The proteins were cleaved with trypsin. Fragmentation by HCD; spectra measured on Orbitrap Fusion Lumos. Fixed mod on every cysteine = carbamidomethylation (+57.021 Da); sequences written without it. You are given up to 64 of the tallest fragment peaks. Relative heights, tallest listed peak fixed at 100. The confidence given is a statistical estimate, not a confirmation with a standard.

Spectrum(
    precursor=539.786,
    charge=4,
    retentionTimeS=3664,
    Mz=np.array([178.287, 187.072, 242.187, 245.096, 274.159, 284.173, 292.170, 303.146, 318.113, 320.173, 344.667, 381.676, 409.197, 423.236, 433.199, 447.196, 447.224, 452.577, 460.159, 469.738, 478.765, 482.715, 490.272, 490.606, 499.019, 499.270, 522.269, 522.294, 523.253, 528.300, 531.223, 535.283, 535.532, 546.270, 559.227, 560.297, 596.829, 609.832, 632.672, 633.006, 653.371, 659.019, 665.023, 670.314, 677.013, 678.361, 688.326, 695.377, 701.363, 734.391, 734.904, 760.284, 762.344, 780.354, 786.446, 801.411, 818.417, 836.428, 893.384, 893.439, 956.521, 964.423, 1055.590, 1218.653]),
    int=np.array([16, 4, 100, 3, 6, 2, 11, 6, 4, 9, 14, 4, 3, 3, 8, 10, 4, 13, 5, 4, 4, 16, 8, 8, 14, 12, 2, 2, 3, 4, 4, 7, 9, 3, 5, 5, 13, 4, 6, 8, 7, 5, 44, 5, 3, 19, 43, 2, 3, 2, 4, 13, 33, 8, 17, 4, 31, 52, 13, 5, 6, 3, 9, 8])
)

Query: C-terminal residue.
The residue is lysine (K).

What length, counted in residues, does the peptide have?
Its length is 17 residues.

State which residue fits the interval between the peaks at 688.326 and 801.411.
Gap of 113.085 observed, consistent with residue mass 113.084 for leucine or isoleucine (L/I).

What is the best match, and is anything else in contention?
YPERPLSLYVHIPFCHK
Confidence: 0.99

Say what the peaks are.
{"284.173": "y2", "688.326": "y5", "344.667": "y5++", "801.411": "y6", "469.738": "y7++", "632.672": "y15+++", "665.023": "y16+++", "499.019": "y16++++", "546.270": "b4", "956.521": "b8", "478.765": "b8++", "560.297": "b9++", "1218.653": "b10", "609.832": "b10++", "678.361": "b11++", "452.577": "b11+++", "734.904": "b12++", "490.272": "b12+++", "535.283": "precursor-H2O++++", "535.532": "precursor-NH3++++", "490.606": "b12+++ isotope", "499.270": "y16++++ isotope", "633.006": "y15+++ isotope"}